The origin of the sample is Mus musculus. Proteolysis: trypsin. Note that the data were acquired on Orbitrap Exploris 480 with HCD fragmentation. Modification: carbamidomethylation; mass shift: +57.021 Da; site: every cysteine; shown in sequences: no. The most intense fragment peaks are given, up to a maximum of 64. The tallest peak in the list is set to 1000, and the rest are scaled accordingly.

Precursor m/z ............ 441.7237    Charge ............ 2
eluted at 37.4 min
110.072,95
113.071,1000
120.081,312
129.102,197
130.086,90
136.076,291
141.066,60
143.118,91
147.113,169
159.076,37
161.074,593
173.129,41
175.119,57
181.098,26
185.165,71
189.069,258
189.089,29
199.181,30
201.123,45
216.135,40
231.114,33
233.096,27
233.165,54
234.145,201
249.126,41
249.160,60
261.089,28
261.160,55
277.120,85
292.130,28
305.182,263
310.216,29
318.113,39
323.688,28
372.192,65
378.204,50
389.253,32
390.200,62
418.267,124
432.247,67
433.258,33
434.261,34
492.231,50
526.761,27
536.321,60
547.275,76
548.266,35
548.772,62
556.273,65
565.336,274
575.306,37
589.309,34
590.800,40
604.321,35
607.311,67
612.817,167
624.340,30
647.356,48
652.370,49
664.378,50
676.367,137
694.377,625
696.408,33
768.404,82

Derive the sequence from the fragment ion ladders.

Precursor: m/z 441.7237; charge: 2+; neutral mass: 881.433 Da.

y series, reading in from the C-terminus, initial value water plus a proton (19.018):
y1 147.113: +128.095 = K
y2 234.145: +87.032 = S
y3 305.182: +71.037 = A
y4 418.267: +113.085 = L/I
y5 565.336: +147.069 = F
y6 694.377: +129.041 = E
MH+ minus the last y ion: 188.06 = a gap that may be G + M, or S + T (this step gives no order)

b ladder, read from the N-terminal end, beginning with a proton (1.007):
b2 189.069: +188.062 = a gap that may be G + M, or S + T (this step gives no order)
b3 318.113: +129.044 = E

The steps fix [gap 188.062]EFLASK, where a mass stands for residues that they leave open. I and L are not distinguished.

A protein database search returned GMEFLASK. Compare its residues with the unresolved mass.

- GM: calculated 188.062, observed 188.062
The peptide's calculated mass is 881.432 Da.

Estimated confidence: 0.99
Peak annotations: 120.081 imm(F), 129.102 y1-H2O, 130.086 y1-NH3, 141.066 int(AS-H2O), 147.113 y1, 159.076 int(AS), 161.074 a2, 189.069 b2, 201.123 y4-NH3²⁺, 216.135 y2-H2O, 233.096 int(ME-CO), 233.165 int(FL-CO), 234.145 y2, 249.126 int(EF-CO), 261.089 int(ME), 261.160 int(FL), 277.120 int(EF), 305.182 y3, 318.113 b3, 372.192 int(EFL-H2O), 390.200 int(EFL), 418.267 y4, 565.336 y5, 676.367 y6-H2O, 694.377 y6